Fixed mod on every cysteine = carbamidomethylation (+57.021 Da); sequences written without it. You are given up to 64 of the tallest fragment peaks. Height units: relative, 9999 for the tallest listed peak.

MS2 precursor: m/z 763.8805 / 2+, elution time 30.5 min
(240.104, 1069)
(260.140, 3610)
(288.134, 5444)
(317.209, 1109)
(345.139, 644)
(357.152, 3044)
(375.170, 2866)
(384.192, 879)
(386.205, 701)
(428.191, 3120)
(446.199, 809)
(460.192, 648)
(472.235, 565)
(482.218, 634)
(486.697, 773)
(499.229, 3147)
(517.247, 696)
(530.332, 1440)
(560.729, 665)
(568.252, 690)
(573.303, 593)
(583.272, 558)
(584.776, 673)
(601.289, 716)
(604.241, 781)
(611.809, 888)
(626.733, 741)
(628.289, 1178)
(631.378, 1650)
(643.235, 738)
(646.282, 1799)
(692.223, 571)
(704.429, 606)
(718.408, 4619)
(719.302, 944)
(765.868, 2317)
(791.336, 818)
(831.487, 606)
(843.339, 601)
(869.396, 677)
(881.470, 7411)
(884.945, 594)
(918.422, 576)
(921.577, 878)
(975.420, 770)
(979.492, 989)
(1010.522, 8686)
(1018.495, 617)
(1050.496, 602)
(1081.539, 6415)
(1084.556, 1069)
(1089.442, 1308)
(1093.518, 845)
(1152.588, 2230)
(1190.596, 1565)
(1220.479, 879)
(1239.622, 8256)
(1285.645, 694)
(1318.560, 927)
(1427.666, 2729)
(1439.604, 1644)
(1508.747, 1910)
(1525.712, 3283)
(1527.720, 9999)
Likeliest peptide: TWSAAEYSTNVAVK
Conf.: 0.99
Modifications: none; Error: +3.4 ppm; Organism: Flavobacterium johnsoniae; Order not shown by the fragments: T1-W2, N10-K14
Interpreted peaks:
m/z 1010.522: y(9)
m/z 1239.622: y(12)
m/z 881.470: y(8)
m/z 1081.539: y(10)
m/z 288.134: b(2)
m/z 718.408: y(7)
m/z 260.140: a(2)
m/z 499.229: b(5)-18
m/z 428.191: b(4)-18
m/z 357.152: b(3)-18
m/z 375.170: b(3)
m/z 1152.588: y(11)
m/z 646.282: b(6)
m/z 631.378: y(6)
m/z 530.332: y(5)
m/z 611.809: y(12)-17(2+)
m/z 791.336: b(7)-18
m/z 446.199: b(4)
m/z 386.205: int. TNVA
m/z 517.247: b(5)

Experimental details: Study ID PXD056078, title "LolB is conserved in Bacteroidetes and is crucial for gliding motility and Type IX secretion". The sample analysed here came from Flavobacterium johnsoniae. Proteolysis was carried out with trypsin. Acquisition instrument: timsTOF Pro.